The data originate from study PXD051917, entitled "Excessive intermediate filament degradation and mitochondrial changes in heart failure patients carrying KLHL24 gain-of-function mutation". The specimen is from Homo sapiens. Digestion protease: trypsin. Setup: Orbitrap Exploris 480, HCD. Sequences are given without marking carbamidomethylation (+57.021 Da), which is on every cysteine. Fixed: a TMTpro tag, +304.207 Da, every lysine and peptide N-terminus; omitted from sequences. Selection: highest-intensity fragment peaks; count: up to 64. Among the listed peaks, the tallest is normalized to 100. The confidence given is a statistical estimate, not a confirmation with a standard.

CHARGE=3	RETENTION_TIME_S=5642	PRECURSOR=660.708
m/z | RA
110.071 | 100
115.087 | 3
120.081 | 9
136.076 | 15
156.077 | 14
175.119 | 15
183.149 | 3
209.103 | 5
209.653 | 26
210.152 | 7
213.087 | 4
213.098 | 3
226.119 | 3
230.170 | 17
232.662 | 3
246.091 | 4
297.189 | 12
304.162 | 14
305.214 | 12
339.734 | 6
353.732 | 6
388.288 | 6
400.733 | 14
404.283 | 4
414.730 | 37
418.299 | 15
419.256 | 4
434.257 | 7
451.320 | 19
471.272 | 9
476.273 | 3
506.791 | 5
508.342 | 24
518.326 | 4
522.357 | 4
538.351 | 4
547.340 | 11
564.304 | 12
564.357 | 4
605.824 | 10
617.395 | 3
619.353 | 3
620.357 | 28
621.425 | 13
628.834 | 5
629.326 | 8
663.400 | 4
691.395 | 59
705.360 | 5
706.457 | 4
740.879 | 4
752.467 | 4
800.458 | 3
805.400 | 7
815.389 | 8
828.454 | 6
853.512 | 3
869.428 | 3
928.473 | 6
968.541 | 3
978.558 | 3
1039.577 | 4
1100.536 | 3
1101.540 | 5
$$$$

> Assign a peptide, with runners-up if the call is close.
{"ISDAHLADTMIGK": 0.99}

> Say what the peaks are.
110.071 imm H, 209.103 internal-AH, 305.214 cleaved tag, 414.730 b5++, 418.299 b1+, 451.320 y1+, 471.272 b6++, 506.791 b7++, 508.342 y2+, 564.304 b8++, 605.824 b9-H2O++, 620.357 b3+, 621.425 y3+, 663.400 a4+, 691.395 b4+, 752.467 y4+, 800.458 a5+, 828.454 b5+, 853.512 y5+, 968.541 y6+, 1039.577 y7+